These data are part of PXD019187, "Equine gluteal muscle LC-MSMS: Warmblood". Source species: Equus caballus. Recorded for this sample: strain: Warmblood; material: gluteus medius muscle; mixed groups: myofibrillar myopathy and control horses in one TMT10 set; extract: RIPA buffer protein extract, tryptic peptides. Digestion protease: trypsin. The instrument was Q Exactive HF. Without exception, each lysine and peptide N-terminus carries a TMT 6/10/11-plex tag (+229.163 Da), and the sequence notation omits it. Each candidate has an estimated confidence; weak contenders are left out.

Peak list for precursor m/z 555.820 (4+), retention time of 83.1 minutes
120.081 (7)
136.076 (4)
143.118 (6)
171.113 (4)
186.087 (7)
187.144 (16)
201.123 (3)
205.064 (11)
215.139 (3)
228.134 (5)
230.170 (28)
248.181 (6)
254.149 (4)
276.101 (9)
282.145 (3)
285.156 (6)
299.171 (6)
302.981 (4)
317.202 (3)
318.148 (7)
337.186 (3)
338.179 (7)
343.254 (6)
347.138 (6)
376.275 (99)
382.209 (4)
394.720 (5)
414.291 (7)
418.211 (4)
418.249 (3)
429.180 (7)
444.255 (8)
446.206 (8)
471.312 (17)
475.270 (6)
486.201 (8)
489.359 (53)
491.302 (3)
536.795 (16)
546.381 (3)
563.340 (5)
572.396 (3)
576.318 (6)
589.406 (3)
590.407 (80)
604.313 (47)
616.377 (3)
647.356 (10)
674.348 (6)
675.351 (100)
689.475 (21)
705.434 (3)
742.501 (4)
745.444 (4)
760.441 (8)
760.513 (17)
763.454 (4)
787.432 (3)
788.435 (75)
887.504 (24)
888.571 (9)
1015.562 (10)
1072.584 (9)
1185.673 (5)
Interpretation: STGEALVQGLM(+15.99)GAAVTLK (99%)
PTMs: oxidation on M11; Formula: C91[13C]8H172N22[15N]2O30S; Monoisotopic mass: 2219.2601 Da; Explained intensity: 82%; Bond coverage: 16 of 17; Protein's organism: Equus caballus; Observed mass: 2219.251 Da; Order not fixed by the main ion series: G12-A13
Annotated peaks: int. GL-CO (143.12), int. GL (171.11), int. QG (186.09), int. TL-CO (187.14), int. VT (201.12), int. M(+15.99)G (205.06), int. TL (215.14), int. VQ (228.13), tag ion (230.17), int. M(+15.99)GA (276.10), int. VQG (285.16), int. QGL (299.17), b1 (317.20), int. GLM(+15.99) (318.15), int. M(+15.99)GAA (347.14), y1 (376.28), b2 (418.25), int. QGLM(+15.99) (446.21), b3 (475.27), y2 (489.36), y3-H2O (572.40), a4 (576.32), y3 (590.41), b4 (604.31), a5 (647.36), b5 (675.35), y4 (689.48), y5-H2O (742.50), a6 (760.44), y5 (760.51), b6 (788.44), b7 (887.50), y7 (888.57), b8 (1015.56), b9 (1072.58), b10 (1185.67)